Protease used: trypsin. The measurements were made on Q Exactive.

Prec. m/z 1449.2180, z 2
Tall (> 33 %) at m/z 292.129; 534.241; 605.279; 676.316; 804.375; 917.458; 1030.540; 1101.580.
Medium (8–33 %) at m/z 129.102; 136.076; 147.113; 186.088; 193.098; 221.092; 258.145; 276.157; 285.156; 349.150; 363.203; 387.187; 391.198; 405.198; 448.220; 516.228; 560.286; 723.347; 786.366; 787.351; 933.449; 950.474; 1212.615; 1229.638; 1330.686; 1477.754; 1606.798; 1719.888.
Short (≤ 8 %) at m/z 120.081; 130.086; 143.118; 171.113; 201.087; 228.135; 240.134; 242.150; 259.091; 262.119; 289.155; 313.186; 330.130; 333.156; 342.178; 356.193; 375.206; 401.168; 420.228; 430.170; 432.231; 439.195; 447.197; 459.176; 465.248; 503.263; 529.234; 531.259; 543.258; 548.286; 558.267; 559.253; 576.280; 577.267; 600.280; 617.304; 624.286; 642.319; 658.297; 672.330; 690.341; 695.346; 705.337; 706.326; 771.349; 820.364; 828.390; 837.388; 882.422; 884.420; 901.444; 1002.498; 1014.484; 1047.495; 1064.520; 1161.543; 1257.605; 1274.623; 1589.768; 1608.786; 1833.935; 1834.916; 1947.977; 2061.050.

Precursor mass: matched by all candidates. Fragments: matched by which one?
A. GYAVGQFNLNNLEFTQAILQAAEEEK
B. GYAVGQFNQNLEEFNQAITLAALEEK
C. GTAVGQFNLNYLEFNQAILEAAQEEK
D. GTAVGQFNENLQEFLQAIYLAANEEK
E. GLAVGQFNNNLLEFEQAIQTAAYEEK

Option A. Tally of matched b and y ions: 27 for A, 11 for B, 9 for C, 3 for D and 6 for E.

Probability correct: 99%
Peak labels:
ion	m/z
F immonium	120.08
y1-18	129.10
y1-17	130.09
Y immonium	136.08
internal-AV-28	143.12
y1	147.11
internal-AV	171.11
internal-GQ	186.09
a2	193.10
internal-AE	201.09
b2	221.09
internal-NL	228.14
internal-LQ	242.15
y2-18	258.15
internal-EE	259.09
internal-FN	262.12
y2	276.16
internal-VGQ	285.16
b3	292.13
internal-QAI	313.19
internal-AEE	330.13
internal-GQF	333.16
internal-NLN	342.18
internal-AVGQ	356.19
a4	363.20
internal-FNL	375.21
y3-18	387.19
b4	391.20
internal-AAEE	401.17
y3	405.20
a5	420.23
internal-GQFN	447.20
b5	448.22
internal-AEEE	459.18
internal-QFNL	503.26
y4-18	516.23
y4	534.24
a6	548.29
b6-18	558.27
b6-17	559.25
b6	576.28
y5	605.28
y6	676.32
b7-18	705.34
b7-17	706.33
b7	723.35
y7-18	786.37
y7-17	787.35
y7	804.38
b8-17	820.36
b8	837.39
y8	917.46
b9-17	933.45
b9	950.47
y9	1030.54
b10-17	1047.50
b10	1064.52
y10	1101.58
b11-17	1161.54
y11-17	1212.62
y11	1229.64
b12-17	1274.62
y12	1330.69
y13	1477.75
y14-17	1589.77
y14	1606.80
y15	1719.89
y16	1833.94
y17	1947.98
y18	2061.05